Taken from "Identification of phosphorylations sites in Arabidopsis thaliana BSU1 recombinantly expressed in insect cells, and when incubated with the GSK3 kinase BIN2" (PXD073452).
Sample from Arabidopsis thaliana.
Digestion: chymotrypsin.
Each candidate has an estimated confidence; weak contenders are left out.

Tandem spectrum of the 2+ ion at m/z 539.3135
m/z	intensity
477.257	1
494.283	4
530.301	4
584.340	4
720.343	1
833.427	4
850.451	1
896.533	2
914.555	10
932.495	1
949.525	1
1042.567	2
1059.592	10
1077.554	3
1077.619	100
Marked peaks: y3 at 494.283; y6 at 850.451; y7 at 949.525; b5 at 584.340; b7 at 896.533; y3-NH3 at 477.257; y5-NH3 at 720.343; y6-NH3 at 833.427; y7-NH3 at 932.495; precursor-H2O^2+ at 530.301; precursor at 1077.619
Peptide: KVLQDRRY
Match confidence: firm, 99%
Explained intensity: 84%; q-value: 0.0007; Specificity: one end was not made by the enzyme; Order not shown by the fragments: L3-D5